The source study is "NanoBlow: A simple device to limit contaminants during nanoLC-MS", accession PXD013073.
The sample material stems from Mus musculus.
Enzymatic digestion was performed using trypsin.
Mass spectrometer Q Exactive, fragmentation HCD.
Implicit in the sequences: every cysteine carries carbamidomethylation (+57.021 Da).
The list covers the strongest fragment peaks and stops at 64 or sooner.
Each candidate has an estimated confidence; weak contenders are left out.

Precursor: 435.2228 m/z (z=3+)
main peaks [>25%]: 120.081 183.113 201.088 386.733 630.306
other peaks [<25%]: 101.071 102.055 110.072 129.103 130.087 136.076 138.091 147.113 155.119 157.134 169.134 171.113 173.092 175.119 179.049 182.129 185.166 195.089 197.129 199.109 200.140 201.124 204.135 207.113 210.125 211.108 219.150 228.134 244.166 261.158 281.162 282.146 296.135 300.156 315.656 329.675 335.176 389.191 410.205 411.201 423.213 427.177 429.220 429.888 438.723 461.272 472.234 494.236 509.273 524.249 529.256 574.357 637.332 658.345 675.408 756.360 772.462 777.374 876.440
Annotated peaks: y1 +K (147.113); y2 +G (204.135); y3 +M (335.176); y4 +H (472.234); y5 +G (529.256); y6 +T (630.306); y6²⁺ (315.656); y7 +F (777.374); y7²⁺ (389.191); y8 +V (876.440); y8²⁺ (438.723); b2 +QV (228.134); y1-H2O (129.103); y1-NH3 (130.087); y9-H2O²⁺ (494.236); b2-H2O (210.125); b2-NH3 (211.108); b3-H2O (281.162); b3-NH3 (282.146); b4-H2O (410.205); b5-H2O (509.273); a1 (101.071); a2 (200.140); parent-H2O³⁺ (429.220); internal VA (171.113); internal AE-CO (173.092); internal GH (195.089); internal AE (201.088); internal TGH (296.135); internal VAE (300.156); internal TGHM (427.177); imm. E (102.055); imm. H (110.072); imm. F (120.081)
Candidate peptides:
1) QVAEVFTGHMGK, probability 0.99
Elemental formula: C57H90N16O17S
Matched intensity: 58%
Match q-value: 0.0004
Source protein: ATP synthase F(1) complex catalytic subunit beta, mitochondrial (Atp5f1b, P56480)
Residues: 469-480
Measured neutral mass: 1302.647 Da
Cleavage: one end was not made by the enzyme
Stretches of unproven order: Q1-V2, A3-E4